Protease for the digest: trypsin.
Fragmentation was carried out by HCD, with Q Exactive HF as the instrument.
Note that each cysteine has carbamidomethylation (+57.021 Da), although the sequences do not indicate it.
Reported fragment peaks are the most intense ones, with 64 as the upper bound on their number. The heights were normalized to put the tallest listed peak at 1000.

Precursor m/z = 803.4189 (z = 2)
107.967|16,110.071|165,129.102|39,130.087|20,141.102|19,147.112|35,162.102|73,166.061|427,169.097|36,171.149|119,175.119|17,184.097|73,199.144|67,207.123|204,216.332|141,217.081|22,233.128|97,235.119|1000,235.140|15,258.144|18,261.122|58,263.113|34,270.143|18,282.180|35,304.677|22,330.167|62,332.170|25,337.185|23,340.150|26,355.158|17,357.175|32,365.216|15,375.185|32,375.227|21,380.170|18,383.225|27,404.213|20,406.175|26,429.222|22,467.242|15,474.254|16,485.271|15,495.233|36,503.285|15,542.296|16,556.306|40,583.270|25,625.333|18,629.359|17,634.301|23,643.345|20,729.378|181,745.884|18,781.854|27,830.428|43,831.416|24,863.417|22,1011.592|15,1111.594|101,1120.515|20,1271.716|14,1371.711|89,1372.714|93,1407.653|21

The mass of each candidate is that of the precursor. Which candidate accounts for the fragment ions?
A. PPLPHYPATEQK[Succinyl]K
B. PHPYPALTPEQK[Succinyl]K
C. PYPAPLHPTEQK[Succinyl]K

PHPYPALTPEQK[Succinyl]K (B). How many b and y ions match? 3 for A, 11 for B and 5 for C.

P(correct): 0.98
Peak identities: Imm-H = 110.071, y1-H2O = 129.102, y1-NH3 = 130.087, PA-CO internal = 141.102, y1 = 147.112, PA internal = 169.097, a2 = 207.123, PY-CO internal = 233.128, b2 = 235.119, PY internal = 261.122, PAL internal = 282.180, b3 = 332.170, PEQ internal = 355.158, QK[Succinyl] internal = 357.175, y2 = 375.227, a4 = 467.242, y3-H2O = 485.271, b4 = 495.233, y3 = 503.285, PYPAL internal = 542.296, y9^2 = 556.306, PEQK[Succinyl] internal = 583.270, PYPALT internal = 643.345, y5 = 729.378, y12-H2O^2 = 745.884, y6 = 830.428, y9 = 1111.594, y11 = 1371.711, y11 isotope = 1372.714